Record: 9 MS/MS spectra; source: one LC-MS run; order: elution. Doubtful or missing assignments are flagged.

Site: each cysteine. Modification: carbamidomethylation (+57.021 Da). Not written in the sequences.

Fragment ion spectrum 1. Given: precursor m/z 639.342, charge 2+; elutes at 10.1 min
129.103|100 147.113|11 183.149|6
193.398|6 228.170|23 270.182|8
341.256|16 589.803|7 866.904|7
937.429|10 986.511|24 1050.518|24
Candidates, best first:
1. KVIKMESEEGK | good
Modified residues: none; Monoisotopic mass: 1276.6697 Da; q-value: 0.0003; From protein: Protein PML (PML, P29590); Protein positions: 487-497; Organism: Homo sapiens; Observed mass: 1276.669 Da; Stretches of unproven order: K1-V2, K4-G10
Explained peaks: 129.103 = y1-18 | 1050.518 = y9 | 228.170 = b2 | 341.256 = b3 | 147.113 = y1 | 937.429 = y8

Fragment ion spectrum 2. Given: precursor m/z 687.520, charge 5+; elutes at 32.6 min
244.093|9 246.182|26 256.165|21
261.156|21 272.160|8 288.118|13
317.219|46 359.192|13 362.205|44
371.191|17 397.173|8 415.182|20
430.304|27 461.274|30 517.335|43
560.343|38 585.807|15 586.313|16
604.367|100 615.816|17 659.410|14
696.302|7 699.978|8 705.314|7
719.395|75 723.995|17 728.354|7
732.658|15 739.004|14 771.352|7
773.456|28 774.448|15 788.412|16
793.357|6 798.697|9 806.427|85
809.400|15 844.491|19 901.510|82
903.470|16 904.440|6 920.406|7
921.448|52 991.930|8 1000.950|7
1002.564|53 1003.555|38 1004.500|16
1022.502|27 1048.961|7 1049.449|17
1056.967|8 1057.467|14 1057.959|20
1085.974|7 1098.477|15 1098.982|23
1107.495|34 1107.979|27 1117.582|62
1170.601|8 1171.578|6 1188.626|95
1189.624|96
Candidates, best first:
1. VNEESHLTEKEYIEHCNTPTTDSDSSIAVK | good
Modified residues: only the fixed ones; Monoisotopic mass: 3432.5627 Da; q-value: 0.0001; From protein: Protein kintoun (DNAAF2, Q9NVR5); Protein positions: 686-715; Organism: Homo sapiens; Observed mass: 3432.564 Da; Stretches of unproven order: V1-H6, L7-N17, P19-T20, V29-K30
Explained peaks: 604.367 = y6 | 806.427 = y8 | 719.395 = y7 | 921.448 = y9 | 317.219 = y3 | 517.335 = y5 | 1107.495 = b18^2+ | 1022.502 = y10 | 430.304 = y4 | 246.182 = y2 | 1098.982 = b18-17^2+ | 1057.959 = b17^2+ M+2 | 415.182 = int. PTTD | 788.412 = y8-18 | 1004.500 = y10-18 | 1057.467 = b17^2+ M+1 | 359.192 = int. TEK | 272.160 = int. SIA | 1056.967 = b17^2+ | 696.302 = b6
Looks chimeric with: AIADTGANVVVTGGK (2+), giving 256.165 = b3 | 261.156 = y3 | 362.205 = y4 | 371.191 = b4 | 461.274 = y5 | 560.343 = y6 | 659.410 = y7 | 773.456 = y8 | 844.491 = y9 | 901.510 = y10 | 1002.564 = y11 | 1117.582 = y12 | 1188.626 = y13

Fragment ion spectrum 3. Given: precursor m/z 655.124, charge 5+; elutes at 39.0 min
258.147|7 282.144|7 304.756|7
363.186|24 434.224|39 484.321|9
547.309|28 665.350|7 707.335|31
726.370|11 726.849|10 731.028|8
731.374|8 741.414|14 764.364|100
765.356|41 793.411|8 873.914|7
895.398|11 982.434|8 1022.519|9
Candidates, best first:
1. KIEIQEVNEGKEEPGRPAGEVSMGCLASEK | good
Modified residues: only the fixed ones; Monoisotopic mass: 3270.5860 Da; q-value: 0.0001; From protein: Sperm-associated antigen 1 (SPAG1, Q07617); Protein positions: 755-784; Organism: Homo sapiens; Observed mass: 3270.584 Da; Stretches of unproven order: K1-I4, Q5-E6, V7-E20, S28-K30
Explained peaks: 764.364 = y7 | 434.224 = y4 | 707.335 = y6 | 547.309 = y5 | 363.186 = y3 | 741.414 = b6 | 895.398 = y8 | 1022.519 = b19-18^2+ | 484.321 = b4 | 982.434 = y9 | 731.028 = b20^3+ | 258.147 = y2-18

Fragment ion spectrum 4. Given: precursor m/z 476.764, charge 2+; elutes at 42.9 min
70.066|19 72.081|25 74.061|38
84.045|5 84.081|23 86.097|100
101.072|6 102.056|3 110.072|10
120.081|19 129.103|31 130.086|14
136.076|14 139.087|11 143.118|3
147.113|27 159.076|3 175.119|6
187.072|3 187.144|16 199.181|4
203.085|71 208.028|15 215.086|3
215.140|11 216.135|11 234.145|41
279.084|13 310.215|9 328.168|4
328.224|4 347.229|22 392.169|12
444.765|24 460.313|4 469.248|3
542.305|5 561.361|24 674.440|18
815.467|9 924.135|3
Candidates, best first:
1. M(+15.99)MLTLISK | fair
2. MM(+15.99)LTLISK | speculative
From protein: Sperm-associated antigen 1 (SPAG1, Q07617); Protein positions: 884-891; Organism: Homo sapiens; Observed mass: 951.513 Da
Explained peaks (top candidate): 86.097 = imm L/I | 234.145 = y2 | 74.061 = imm T | 129.103 = y1-18 | 147.113 = y1 | 561.361 = y5 | 444.765 = precursor-64^2+ | 84.081 = imm K-17 | 347.229 = y3 | 674.440 = y6 | 187.144 = int. LT-28 | 130.086 = y1-17 | 279.084 = b2 | 392.169 = b3 | 215.140 = int. LT | 216.135 = y2-18 | 310.215 = int. LTL-18 | 542.305 = b5-64 | 328.168 = b3-64 | 460.313 = y4 | 328.224 = int. LTL | 215.086 = b2-64

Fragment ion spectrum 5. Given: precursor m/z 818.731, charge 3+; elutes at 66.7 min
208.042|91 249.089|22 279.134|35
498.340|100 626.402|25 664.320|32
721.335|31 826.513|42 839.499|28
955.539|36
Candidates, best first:
1. M(+15.99)TFYGHFVAGEDQESIQPLLR | good
Modified residues: oxidation on M1; Monoisotopic mass: 2453.1685 Da; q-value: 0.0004; From protein: Proline dehydrogenase 1, mitochondrial (PRODH, O43272); Protein positions: 111-131; Organism: Homo sapiens; Observed mass: 2453.171 Da; Stretches of unproven order: M1-T2, F3-Q13, S15-I16, P18-R21
Explained peaks: 498.340 = y4 | 826.513 = y7 | 955.539 = y8 | 626.402 = y5 | 249.089 = b2

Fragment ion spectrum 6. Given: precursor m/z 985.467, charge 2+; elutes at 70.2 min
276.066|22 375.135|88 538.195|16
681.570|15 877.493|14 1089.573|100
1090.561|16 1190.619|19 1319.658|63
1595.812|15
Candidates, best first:
1. CDVYIETPDTGGVFIAGR | good
Modified residues: only the fixed ones; Monoisotopic mass: 1968.9251 Da; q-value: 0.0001; From protein: Galactocerebrosidase (GALC, P54803); Protein positions: 564-581; Organism: Homo sapiens; Observed mass: 1968.919 Da; Stretches of unproven order: C1-D2, P8-D9, T10-R18
Explained peaks: 1089.573 = y11 | 375.135 = b3 | 1319.658 = y13 | 276.066 = b2 | 1190.619 = y12 | 538.195 = b4 | 1595.812 = y15 | 877.493 = y9

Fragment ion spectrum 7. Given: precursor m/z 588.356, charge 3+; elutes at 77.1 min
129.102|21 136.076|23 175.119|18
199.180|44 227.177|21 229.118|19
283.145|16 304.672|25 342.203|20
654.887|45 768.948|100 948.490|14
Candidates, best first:
1. LLDIAGNLLERPLVAR | good
Modified residues: none; Monoisotopic mass: 1762.0465 Da; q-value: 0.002; From protein: Dynein axonemal heavy chain 9 (DNAH9, Q9NYC9); Protein positions: 546-561; Organism: Homo sapiens; Observed mass: 1762.046 Da; Stretches of unproven order: A5-A15
Explained peaks: 768.948 = y14^2+ | 654.887 = y12^2+ | 199.180 = a2 | 227.177 = b2 | 342.203 = b3 | 229.118 = int. LD | 175.119 = y1

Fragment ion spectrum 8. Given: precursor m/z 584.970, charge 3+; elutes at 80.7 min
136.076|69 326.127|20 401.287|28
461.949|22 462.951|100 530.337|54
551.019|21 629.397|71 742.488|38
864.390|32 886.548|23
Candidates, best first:
1. NRDTVYDM(+15.99)LVEILR | good
Modified residues: oxidation on M8; Monoisotopic mass: 1751.8876 Da; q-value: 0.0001; From protein: Unconventional myosin-Vc (MYO5C, Q9NQX4); Protein positions: 566-579; Organism: Homo sapiens; Observed mass: 1751.888 Da; Stretches of unproven order: N1-D7, I12-R14
Explained peaks: 629.397 = y5 | 136.076 = imm Y | 530.337 = y4 | 742.488 = y6 | 864.390 = b7 | 401.287 = y3

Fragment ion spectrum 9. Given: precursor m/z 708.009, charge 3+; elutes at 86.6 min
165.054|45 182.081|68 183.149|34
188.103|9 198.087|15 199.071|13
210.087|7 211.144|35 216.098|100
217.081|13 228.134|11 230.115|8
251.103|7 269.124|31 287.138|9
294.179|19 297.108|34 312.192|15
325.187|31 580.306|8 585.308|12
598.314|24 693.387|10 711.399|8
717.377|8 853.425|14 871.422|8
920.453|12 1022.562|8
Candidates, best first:
1. NTAPLTLCPLNIGSQGSTDY | good
Modified residues: only the fixed ones; Monoisotopic mass: 2121.0048 Da; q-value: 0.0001; From protein: E3 ubiquitin-protein ligase TRIM21 (TRIM21, P19474); Protein positions: 456-475; Organism: Homo sapiens; Observed mass: 2121.005 Da; Stretches of unproven order: N1-T2, P4-T6, P9-T18
Explained peaks: 216.098 = b2 | 182.081 = y1 | 211.144 = int. PL | 183.149 = int. PL-28 | 297.108 = y2 | 269.124 = b3-18 | 325.187 = int. PLN | 598.314 = b6 | 294.179 = int. PLT-18 | 312.192 = int. PLT | 198.087 = b2-18 | 853.425 = b8-18 | 199.071 = b2-17 | 217.081 = int. TD | 585.308 = int. PLTLC | 228.134 = int. LN | 693.387 = b7-18 | 287.138 = b3 | 188.103 = a2 | 871.422 = b8 | 580.306 = b6-18 | 711.399 = b7

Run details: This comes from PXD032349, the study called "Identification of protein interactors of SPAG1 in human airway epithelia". The material is from Homo sapiens. Enzymatic digestion was performed using trypsin. MS2 spectra: HCD, acquired on Q Exactive HF.